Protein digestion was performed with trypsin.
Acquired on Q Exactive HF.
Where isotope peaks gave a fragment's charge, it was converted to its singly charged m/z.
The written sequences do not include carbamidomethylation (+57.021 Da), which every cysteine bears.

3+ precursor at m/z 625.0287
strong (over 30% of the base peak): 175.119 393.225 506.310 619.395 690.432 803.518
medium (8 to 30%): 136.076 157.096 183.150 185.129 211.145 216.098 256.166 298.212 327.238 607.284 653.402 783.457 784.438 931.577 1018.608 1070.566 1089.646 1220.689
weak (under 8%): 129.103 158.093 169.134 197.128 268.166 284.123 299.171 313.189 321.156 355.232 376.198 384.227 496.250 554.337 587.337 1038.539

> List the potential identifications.
VGVVGAGLMASQLALLFAR
How sure: 99%
Alternatives: none

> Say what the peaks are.
ion	m/z
a2	129.103
b2	157.096
y1-NH3	158.093
y1	175.119
int. LA	185.129
int. SQ	216.098
b3	256.166
int. LAL	298.212
int. GAGL	299.171
int. QLA	313.189
a4	327.238
b4	355.232
y3-NH3	376.198
y3	393.225
y4	506.310
y5	619.395
b8	653.402
y6	690.432
b9	784.438
y7	803.518
y8	931.577
y9	1018.608
b12	1070.566
y10	1089.646
y11	1220.689

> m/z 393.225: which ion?
The peak at m/z 393.225 is assigned to y3, which represents the last 3 residues (FAR), charge 1+.